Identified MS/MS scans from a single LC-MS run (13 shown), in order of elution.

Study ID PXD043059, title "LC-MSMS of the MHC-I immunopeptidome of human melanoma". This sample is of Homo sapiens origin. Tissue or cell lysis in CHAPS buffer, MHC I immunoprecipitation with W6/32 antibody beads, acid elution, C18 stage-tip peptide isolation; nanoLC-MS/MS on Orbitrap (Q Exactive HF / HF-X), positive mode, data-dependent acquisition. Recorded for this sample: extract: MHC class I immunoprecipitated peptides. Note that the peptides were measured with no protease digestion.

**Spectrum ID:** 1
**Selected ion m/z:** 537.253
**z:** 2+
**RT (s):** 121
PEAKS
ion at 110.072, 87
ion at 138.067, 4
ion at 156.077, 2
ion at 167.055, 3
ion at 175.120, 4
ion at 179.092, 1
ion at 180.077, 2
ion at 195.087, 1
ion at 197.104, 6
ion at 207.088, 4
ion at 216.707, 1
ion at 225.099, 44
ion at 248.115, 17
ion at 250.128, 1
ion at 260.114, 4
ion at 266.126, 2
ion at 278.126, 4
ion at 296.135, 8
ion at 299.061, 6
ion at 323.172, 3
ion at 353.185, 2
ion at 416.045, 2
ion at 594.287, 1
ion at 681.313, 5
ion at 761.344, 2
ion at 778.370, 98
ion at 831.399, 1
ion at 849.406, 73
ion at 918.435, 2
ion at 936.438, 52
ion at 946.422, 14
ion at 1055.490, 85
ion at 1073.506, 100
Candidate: HSAPSSGTSSR (prob. 99%)
Elemental formula: C41H68N16O18; Matched intensity: 61%
Interpreted peaks: 110.072 H immonium | 175.120 y1 | 197.104 a2 | 207.088 b2-H2O | 225.099 b2 | 278.126 b3-H2O | 296.135 b3 | 594.287 y6 | 681.313 y7 | 761.344 y8-NH3 | 778.370 y8 | 831.399 y9-H2O | 849.406 y9 | 918.435 y10-H2O | 936.438 y10

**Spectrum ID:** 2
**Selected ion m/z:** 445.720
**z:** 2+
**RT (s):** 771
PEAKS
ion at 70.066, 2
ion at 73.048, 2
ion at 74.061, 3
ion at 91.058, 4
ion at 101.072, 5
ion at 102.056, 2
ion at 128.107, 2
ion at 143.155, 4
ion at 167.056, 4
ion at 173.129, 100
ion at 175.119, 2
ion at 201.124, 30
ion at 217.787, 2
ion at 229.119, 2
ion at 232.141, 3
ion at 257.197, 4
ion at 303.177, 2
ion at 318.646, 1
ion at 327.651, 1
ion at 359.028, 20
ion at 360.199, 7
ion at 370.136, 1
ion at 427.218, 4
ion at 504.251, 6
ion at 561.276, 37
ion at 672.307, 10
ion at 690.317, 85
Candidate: TVEGGSGAGR (prob. 99%)
Elemental formula: C34H59N13O15; Matched intensity: 84%
Interpreted peaks: 74.061 a1 | 102.056 E immonium | 173.129 a2 | 175.119 y1 | 201.124 b2 | 229.119 int(VE) | 232.141 y2 | 303.177 y3 | 360.199 y4 | 504.251 y6 | 561.276 y7 | 672.307 y8-H2O | 690.317 y8

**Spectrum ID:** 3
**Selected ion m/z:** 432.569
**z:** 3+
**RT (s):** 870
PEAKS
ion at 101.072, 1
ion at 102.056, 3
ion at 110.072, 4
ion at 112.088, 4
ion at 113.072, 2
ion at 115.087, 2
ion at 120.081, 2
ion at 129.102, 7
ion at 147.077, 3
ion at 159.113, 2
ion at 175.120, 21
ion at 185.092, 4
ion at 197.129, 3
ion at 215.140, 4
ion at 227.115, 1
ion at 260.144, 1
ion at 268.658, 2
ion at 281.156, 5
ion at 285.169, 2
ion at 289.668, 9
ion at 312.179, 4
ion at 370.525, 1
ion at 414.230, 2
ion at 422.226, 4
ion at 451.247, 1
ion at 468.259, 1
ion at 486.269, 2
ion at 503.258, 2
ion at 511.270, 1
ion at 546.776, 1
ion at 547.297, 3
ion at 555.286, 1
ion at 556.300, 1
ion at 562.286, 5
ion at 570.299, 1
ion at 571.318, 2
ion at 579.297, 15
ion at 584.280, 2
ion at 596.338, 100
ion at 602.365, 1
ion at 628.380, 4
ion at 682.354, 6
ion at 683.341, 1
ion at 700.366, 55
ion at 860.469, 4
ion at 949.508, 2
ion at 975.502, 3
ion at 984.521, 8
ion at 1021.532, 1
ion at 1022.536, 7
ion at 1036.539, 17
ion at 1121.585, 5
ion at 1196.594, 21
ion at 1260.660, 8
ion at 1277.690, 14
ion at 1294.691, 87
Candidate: ELSRVDQRHR (prob. 90%)
Elemental formula: C52H90N22O17; Matched intensity: 51%
Interpreted peaks: 101.072 Q immonium | 102.056 a1 | 110.072 H immonium | 112.088 R-NH3 immonium | 175.120 y1 | 215.140 a2 | 285.169 int(QR) | 312.179 y2 | 422.226 int(QRH) | 468.259 b4-H2O | 486.269 b4 | 596.338 y4 | 682.354 b6-H2O | 683.341 b6-NH3 | 700.366 b6 | 949.508 y7-NH3 | 984.521 b8 | 1036.539 y8-NH3 | 1121.585 b9

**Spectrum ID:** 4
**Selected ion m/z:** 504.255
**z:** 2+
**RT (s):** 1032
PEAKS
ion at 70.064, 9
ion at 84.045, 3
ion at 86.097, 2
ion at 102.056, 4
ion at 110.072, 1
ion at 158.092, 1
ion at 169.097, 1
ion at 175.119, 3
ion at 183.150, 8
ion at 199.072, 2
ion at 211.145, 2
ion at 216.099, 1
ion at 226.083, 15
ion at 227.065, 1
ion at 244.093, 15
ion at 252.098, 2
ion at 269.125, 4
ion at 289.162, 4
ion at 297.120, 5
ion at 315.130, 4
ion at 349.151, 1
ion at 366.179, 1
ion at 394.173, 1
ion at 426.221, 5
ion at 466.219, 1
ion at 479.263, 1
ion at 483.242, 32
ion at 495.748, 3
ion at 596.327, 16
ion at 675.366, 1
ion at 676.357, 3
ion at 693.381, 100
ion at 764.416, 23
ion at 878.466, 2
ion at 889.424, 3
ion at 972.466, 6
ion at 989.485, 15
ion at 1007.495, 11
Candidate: ENAPIGHNR (prob. 99%)
Elemental formula: C41H66N16O14; Matched intensity: 84%
Interpreted peaks: 70.064 P immonium | 84.045 E-H2O immonium | 86.097 L/I immonium | 102.056 a1 | 110.072 H immonium | 158.092 y1-NH3 | 169.097 int(AP) | 175.119 y1 | 183.150 int(PI-CO) | 211.145 int(PI) | 216.099 a2 | 226.083 b2-H2O | 227.065 b2-NH3 | 244.093 b2 | 289.162 y2 | 297.120 b3-H2O | 315.130 b3 | 394.173 b4-H2O | 426.221 y3 | 466.219 y4-NH3 | 483.242 y4 | 596.327 y5 | 676.357 y6-NH3 | 693.381 y6 | 764.416 y7 | 878.466 y8

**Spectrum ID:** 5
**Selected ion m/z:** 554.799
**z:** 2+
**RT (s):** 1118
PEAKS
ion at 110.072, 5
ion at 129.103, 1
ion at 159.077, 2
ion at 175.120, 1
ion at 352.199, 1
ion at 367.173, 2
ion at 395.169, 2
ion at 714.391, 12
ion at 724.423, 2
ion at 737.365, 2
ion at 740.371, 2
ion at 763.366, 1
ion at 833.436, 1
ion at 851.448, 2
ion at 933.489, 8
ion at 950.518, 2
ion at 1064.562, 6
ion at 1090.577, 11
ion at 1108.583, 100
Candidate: GTPERAQPPR (prob. 90%)
Elemental formula: C46H77N17O15; Matched intensity: 73%
Interpreted peaks: 159.077 b2 | 175.120 y1 | 352.199 y3-NH3 | 724.423 y6 | 740.371 b7 | 933.489 y8-NH3 | 950.518 y8 | 1108.583 prec

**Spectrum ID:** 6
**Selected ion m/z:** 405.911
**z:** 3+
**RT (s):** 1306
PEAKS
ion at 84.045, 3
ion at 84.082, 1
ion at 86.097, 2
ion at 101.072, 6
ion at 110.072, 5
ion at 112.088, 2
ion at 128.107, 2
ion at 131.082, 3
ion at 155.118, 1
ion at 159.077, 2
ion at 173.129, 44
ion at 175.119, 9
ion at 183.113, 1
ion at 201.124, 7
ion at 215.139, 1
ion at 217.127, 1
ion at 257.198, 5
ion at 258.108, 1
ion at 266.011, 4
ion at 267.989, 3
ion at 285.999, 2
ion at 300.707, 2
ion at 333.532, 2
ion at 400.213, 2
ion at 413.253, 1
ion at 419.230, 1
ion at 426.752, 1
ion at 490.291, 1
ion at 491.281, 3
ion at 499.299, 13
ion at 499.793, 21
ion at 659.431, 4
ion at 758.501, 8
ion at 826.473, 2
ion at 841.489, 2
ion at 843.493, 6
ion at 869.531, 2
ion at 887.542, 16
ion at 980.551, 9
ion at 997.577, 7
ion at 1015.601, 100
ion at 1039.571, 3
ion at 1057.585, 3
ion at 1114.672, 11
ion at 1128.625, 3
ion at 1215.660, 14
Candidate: TVQEVTKVRR (prob. 99%)
Elemental formula: C51H94N18O16; Matched intensity: 73%
Interpreted peaks: 84.045 E-H2O immonium | 84.082 K-NH3 immonium | 101.072 Q immonium | 112.088 R-NH3 immonium | 173.129 a2 | 175.119 y1 | 183.113 b2-H2O | 201.124 b2 | 258.108 int(QE) | 499.299 y8-H2O^2 | 499.793 y8-NH3^2 | 659.431 y5 | 758.501 y6 | 869.531 y7-H2O | 887.542 y7 | 1015.601 y8 | 1114.672 y9

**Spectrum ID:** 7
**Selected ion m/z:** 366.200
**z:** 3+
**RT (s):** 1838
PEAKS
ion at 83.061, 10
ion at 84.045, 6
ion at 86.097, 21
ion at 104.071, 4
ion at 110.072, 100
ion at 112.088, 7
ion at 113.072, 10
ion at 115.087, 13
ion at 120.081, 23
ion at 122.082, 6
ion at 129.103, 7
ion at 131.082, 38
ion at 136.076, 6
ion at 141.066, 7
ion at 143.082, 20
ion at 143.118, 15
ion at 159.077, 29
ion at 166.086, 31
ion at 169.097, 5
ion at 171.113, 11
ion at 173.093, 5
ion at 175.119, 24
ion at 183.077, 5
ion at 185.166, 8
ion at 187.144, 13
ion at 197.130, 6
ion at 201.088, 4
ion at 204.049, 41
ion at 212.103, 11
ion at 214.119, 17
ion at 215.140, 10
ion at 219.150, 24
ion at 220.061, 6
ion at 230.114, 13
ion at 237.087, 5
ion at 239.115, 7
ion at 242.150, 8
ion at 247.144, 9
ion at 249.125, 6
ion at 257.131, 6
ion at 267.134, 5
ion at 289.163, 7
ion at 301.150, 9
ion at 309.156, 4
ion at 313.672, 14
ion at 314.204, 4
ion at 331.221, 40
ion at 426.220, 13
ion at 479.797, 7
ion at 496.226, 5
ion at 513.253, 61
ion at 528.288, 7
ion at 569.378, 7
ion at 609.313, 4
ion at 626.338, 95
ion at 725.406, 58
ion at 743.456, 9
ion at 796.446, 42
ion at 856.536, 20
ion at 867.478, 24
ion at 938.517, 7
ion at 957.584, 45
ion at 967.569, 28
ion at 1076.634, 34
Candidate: ASAAAVLSHNR (prob. 99%)
Elemental formula: C45H77N17O15; Matched intensity: 59%
Interpreted peaks: 86.097 L/I immonium | 110.072 H immonium | 112.088 R-NH3 immonium | 115.087 int(AA-CO) | 131.082 a2 | 141.066 b2-H2O | 143.082 int(AA) | 143.118 int(AV-CO) | 159.077 b2 | 171.113 int(AV) | 175.119 y1 | 212.103 b3-H2O | 214.119 int(AAA) | 230.114 b3 | 242.150 int(AAV) | 257.131 y4^2 | 289.163 y2 | 301.150 b4 | 313.672 y5^2 | 426.220 y3 | 496.226 y4-NH3 | 513.253 y4 | 609.313 y5-NH3 | 626.338 y5 | 725.406 y6 | 796.446 y7 | 867.478 y8 | 938.517 y9

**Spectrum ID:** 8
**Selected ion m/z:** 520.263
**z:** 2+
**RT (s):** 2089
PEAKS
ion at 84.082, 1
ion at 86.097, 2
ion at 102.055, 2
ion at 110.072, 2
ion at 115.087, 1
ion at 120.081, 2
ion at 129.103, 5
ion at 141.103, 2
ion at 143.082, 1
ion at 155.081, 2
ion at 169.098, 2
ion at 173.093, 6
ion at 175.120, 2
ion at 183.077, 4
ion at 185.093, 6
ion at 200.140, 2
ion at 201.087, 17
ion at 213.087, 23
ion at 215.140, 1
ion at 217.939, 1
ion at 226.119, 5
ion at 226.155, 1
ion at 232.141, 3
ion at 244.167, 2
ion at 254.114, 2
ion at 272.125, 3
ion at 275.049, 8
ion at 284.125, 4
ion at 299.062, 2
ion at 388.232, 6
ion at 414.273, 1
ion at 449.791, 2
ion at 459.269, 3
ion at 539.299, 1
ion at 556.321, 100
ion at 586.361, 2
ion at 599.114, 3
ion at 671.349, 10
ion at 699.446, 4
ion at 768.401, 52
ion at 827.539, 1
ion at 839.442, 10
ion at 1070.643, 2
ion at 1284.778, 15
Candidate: EAAPDPAGVGR (prob. 99%)
Elemental formula: C43H70N14O16; Matched intensity: 81%
Interpreted peaks: 102.055 a1 | 115.087 int(AA-CO) | 141.103 int(AP-CO) | 143.082 int(AA) | 169.098 int(AP) | 173.093 a2 | 175.120 y1 | 183.077 b2-H2O | 185.093 int(PD-CO) | 201.087 b2 | 213.087 int(PD) | 226.119 int(PAG) | 232.141 y2 | 254.114 b3-H2O | 272.125 b3 | 284.125 int(APD) | 388.232 y4 | 459.269 y5 | 539.299 y6-NH3 | 556.321 y6 | 671.349 y7 | 768.401 y8 | 839.442 y9

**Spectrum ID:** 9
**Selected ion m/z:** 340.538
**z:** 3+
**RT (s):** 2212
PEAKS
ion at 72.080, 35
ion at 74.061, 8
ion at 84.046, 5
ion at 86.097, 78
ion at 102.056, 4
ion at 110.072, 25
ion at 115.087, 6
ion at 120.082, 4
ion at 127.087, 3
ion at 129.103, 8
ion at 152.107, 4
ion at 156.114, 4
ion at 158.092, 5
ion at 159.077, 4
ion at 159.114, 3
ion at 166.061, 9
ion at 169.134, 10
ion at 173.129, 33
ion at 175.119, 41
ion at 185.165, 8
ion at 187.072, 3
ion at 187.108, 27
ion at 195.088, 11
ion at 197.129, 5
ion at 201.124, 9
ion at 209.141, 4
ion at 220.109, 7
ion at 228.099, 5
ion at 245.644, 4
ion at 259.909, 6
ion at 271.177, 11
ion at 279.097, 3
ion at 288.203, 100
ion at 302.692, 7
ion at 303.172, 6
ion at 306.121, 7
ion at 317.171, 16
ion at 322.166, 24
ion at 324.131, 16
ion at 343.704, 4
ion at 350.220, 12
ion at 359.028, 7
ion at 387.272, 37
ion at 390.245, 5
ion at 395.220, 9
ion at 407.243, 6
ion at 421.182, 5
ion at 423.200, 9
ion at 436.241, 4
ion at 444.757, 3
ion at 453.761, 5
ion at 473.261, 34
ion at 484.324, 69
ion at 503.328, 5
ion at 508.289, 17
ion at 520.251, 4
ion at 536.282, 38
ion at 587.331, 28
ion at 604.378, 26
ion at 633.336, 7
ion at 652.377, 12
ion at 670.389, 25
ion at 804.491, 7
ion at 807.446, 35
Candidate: LVHGEPVIR (prob. 99%)
Elemental formula: C46H78N14O12; Matched intensity: 69%
Interpreted peaks: 72.080 V immonium | 84.046 E-H2O immonium | 86.097 L/I immonium | 102.056 E immonium | 110.072 H immonium | 158.092 y1-NH3 | 159.077 int(GE-CO) | 169.134 int(PV-CO) | 175.119 y1 | 185.165 a2 | 187.072 int(GE) | 195.088 int(HG) | 197.129 int(PV) | 271.177 y2-NH3 | 288.203 y2 | 306.121 int(HGE-H2O) | 317.171 b6^2 | 324.131 int(HGE) | 350.220 b3 | 387.272 y3 | 395.220 y7-H2O^2 | 407.243 b4 | 421.182 int(HGEP) | 423.200 int(VHGE) | 444.757 y8-H2O^2 | 453.761 y8^2 | 484.324 y4 | 508.289 a5 | 536.282 b5 | 633.336 b6 | 652.377 y6-H2O | 670.389 y6 | 807.446 y7

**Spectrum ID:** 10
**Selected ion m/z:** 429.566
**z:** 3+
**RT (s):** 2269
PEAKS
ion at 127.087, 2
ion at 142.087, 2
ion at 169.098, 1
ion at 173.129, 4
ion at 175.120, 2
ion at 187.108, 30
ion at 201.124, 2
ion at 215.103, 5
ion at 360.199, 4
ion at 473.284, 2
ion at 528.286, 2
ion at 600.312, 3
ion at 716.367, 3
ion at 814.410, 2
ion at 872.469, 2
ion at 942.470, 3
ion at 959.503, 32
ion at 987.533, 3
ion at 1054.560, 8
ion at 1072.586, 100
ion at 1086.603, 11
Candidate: DVISRNEIQGR (prob. 99%)
Elemental formula: C52H91N19O19; Matched intensity: 86%
Interpreted peaks: 173.129 int(IS-CO) | 175.120 y1 | 187.108 a2 | 201.124 int(IS) | 215.103 b2 | 360.199 y3 | 473.284 y4 | 716.367 y6 | 814.410 b7 | 872.469 y7 | 942.470 y8-NH3 | 959.503 y8 | 1072.586 y9

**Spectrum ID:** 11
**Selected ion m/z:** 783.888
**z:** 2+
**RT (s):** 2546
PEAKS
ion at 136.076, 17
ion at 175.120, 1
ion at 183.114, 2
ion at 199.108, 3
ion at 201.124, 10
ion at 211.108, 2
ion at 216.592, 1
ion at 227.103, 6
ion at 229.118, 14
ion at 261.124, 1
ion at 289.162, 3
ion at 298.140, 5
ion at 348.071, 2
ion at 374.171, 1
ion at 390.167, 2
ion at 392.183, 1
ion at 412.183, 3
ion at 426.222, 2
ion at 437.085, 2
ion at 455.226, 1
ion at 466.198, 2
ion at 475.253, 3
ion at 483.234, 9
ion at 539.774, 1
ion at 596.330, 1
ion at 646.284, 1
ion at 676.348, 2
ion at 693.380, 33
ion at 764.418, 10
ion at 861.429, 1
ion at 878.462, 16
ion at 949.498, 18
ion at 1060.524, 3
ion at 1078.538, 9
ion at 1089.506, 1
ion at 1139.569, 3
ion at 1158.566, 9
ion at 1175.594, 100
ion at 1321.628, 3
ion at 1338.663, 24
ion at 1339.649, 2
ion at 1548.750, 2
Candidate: EVYPEANAPIGHNR (prob. 99%)
Elemental formula: C68H103N21O22; Matched intensity: 92%
Interpreted peaks: 136.076 Y immonium | 175.120 y1 | 199.108 int(PE-CO) | 201.124 a2 | 211.108 b2-H2O | 227.103 int(PE) | 229.118 b2 | 261.124 int(YP) | 289.162 y2 | 298.140 int(PEA) | 374.171 b3-H2O | 390.167 int(YPE) | 392.183 b3 | 412.183 int(PEAN) | 426.222 y3 | 475.253 y9^2 | 539.774 y10^2 | 596.330 y5 | 676.348 y6-NH3 | 693.380 y6 | 764.418 y7 | 861.429 y8-NH3 | 878.462 y8 | 949.498 y9 | 1060.524 y10-H2O | 1078.538 y10 | 1158.566 y11-NH3 | 1175.594 y11 | 1321.628 y12-NH3 | 1338.663 y12

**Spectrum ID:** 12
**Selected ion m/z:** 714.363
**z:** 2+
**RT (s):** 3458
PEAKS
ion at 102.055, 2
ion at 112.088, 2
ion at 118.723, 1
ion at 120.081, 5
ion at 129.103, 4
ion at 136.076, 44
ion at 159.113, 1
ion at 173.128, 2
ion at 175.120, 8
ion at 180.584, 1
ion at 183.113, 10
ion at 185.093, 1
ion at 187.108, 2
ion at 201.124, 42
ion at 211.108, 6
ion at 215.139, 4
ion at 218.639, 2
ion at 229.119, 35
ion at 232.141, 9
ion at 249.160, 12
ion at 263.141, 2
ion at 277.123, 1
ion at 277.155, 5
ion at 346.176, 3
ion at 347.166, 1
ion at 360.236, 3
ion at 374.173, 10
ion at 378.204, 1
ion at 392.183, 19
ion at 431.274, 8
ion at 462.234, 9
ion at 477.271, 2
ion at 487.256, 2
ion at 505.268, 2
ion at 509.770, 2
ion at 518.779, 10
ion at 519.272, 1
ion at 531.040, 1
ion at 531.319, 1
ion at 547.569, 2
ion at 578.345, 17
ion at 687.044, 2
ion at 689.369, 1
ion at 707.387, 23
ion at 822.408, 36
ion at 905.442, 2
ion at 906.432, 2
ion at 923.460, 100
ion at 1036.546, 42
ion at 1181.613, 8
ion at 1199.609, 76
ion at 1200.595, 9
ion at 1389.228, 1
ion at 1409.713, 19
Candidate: EVYLTDEFAKGR (prob. 99%)
Elemental formula: C64H98N16O21; Matched intensity: 88%
Interpreted peaks: 102.055 a1 | 112.088 R-NH3 immonium | 120.081 F immonium | 136.076 Y immonium | 175.120 y1 | 201.124 a2 | 211.108 b2-H2O | 215.139 int(LT) | 229.119 b2 | 232.141 y2 | 249.160 int(YL-CO) | 263.141 int(VY) | 277.155 int(YL) | 360.236 y3 | 374.173 b3-H2O | 378.204 int(YLT) | 392.183 b3 | 431.274 y4 | 462.234 y8^2 | 477.271 a4 | 487.256 b4-H2O | 505.268 b4 | 509.770 y9-H2O^2 | 518.779 y9^2 | 578.345 y5 | 689.369 y6-H2O | 707.387 y6 | 822.408 y7 | 905.442 y8-H2O | 906.432 y8-NH3 | 923.460 y8 | 1036.546 y9 | 1199.609 y10

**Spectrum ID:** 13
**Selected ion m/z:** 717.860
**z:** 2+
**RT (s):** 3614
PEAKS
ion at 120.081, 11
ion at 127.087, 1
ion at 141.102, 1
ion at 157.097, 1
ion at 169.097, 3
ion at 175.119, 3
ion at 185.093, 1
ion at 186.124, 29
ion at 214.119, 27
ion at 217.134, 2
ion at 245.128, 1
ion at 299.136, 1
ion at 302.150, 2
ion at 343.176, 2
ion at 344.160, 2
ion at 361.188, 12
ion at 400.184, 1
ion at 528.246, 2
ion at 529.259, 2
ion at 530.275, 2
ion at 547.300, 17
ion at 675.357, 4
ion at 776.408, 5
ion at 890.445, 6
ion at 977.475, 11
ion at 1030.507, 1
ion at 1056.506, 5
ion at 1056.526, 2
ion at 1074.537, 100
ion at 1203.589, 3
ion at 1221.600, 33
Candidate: NVFPSNTQPFQR (prob. 99%)
Elemental formula: C64H95N19O19; Matched intensity: 96%
Interpreted peaks: 120.081 F immonium | 157.097 int(PS-CO) | 175.119 y1 | 185.093 int(PS) | 186.124 a2 | 214.119 b2 | 217.134 int(FP-CO) | 245.128 int(FP) | 299.136 int(PSN) | 343.176 b3-H2O | 344.160 b3-NH3 | 361.188 b3 | 400.184 int(PSNT) | 528.246 b5-NH3 | 529.259 y9-NH3^2 | 530.275 y4-NH3 | 547.300 y4 | 675.357 y5 | 776.408 y6 | 890.445 y7 | 977.475 y8 | 1056.526 y9-H2O | 1074.537 y9 | 1203.589 y10-H2O | 1221.600 y10